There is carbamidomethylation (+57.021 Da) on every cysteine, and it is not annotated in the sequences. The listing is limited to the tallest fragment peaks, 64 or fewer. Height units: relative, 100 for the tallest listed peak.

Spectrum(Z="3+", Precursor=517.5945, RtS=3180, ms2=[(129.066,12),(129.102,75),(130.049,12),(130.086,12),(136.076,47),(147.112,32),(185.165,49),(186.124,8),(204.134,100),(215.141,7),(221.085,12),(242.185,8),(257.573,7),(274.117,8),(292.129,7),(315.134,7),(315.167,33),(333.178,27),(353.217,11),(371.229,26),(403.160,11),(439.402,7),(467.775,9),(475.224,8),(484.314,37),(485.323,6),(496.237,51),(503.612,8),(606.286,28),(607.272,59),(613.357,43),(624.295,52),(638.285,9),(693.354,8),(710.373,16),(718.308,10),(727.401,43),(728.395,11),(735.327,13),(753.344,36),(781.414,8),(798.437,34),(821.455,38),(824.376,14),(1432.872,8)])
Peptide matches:
1. KLELENAEQYEGK	99%
Elemental formula: C67H107N17O25
Mass error: -0.5 ppm
Matched intensity: 77%
From protein: Ferredoxin--NADP reductase 2 (yumC, O05268)
Residues: 128-140
Organism: Bacillus subtilis
Annotation: 129.102 is y1-H2O, 130.086 is y1-NH3, 136.076 is immonium Y, 147.112 is y1, 186.124 is y2-H2O, 204.134 is y2, 242.185 is b2, 292.129 is int. QY, 315.167 is y3-H2O, 333.178 is y3, 353.217 is b3-H2O, 371.229 is b3, 484.314 is b4, 496.237 is y4, 606.286 is y5-H2O, 607.272 is y5-NH3, 613.357 is b5, 624.295 is y5, 710.373 is b6-NH3, 727.401 is b6, 735.327 is y6-H2O, 753.344 is y6, 781.414 is b7-NH3, 798.437 is b7, 824.376 is y7

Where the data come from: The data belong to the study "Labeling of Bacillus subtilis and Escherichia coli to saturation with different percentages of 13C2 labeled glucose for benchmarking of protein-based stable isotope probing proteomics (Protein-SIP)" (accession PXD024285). The study covers Escherichia coli and Bacillus subtilis subsp. subtilis 6051-HGW. Sample conditions: strain: ATCC 6051; material: cells; medium: Bacillus minimal medium with glucose; treatment: glucose-2-13C labeling; dose: 0% 13C2 glucose (natural abundance). enzyme=trypsin. The spectra come from Q Exactive Plus, and fragmentation was by HCD.